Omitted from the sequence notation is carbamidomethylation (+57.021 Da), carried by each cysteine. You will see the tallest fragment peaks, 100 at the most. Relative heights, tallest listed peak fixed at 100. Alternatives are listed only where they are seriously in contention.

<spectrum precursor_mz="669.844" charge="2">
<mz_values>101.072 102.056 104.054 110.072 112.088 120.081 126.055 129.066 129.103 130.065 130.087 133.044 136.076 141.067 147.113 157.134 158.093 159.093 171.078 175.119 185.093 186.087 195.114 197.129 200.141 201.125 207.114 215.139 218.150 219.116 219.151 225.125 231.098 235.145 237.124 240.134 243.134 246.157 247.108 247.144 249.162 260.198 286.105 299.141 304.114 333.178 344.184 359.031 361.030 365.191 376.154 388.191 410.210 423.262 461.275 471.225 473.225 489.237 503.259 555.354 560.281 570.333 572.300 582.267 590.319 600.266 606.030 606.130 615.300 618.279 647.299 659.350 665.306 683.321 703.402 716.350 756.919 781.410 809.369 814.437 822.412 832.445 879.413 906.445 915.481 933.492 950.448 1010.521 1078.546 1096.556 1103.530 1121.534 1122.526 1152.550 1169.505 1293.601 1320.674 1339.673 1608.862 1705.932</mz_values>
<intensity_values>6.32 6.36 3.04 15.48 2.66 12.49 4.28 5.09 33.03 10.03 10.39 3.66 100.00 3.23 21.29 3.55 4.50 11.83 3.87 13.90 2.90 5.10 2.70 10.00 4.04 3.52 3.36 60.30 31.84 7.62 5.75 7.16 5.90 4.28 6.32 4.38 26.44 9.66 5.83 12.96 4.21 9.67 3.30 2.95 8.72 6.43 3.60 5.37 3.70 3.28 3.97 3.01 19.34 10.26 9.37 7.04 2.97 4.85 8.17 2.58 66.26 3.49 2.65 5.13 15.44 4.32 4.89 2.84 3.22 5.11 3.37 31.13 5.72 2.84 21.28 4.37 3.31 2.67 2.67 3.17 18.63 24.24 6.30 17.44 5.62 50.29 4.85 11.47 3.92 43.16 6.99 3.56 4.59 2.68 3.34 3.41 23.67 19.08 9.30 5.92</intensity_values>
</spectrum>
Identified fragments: 147.113 = y1, 218.150 = y2, 333.178 = y3, 461.275 = y4, 590.319 = y5, 703.402 = y6, 832.445 = y7, 933.492 = y8, 1096.556 = y9, 243.134 = b2, 1121.534 = b9, 129.103 = y1-H2O, 130.087 = y1-NH3, 200.141 = y2-H2O, 201.125 = y2-NH3, 572.300 = y5-H2O, 814.437 = y7-H2O, 915.481 = y8-H2O, 1078.546 = y9-H2O, 225.125 = b2-H2O, 388.191 = b3-H2O, 489.237 = b4-H2O, 618.279 = b5-H2O, 1103.530 = b9-H2O, 102.056 = a1, 215.139 = a2, 231.098 = int(TE), 344.184 = int(TEI), 473.225 = int(TEIE), 136.076 = Imm-Y
Putative peptide: ELYTEIEKDAK (0.99)
PTMs: none
Formula: C59H95N13O22
Monoisotopic mass: 1337.6715 Da
Explained intensity: 49%
Bond coverage: 9 of 10
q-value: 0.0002
From protein: Acidic phosphatase, putative (Tb05.30F7.630, Q57VF1)
Residues: 126-136
Observed mass: 1337.673 Da
Residues whose order the peaks leave open: E1-L2

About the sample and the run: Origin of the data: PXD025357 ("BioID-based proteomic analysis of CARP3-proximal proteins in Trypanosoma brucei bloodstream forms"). organism=Trypanosoma brucei. Conditions of this sample: material: cells; time: bloodstream form. Protease used: trypsin. The mass spectrometer was Q Exactive. Processing: isotope clusters collapsed and converted to charge 1; other peaks left as measured.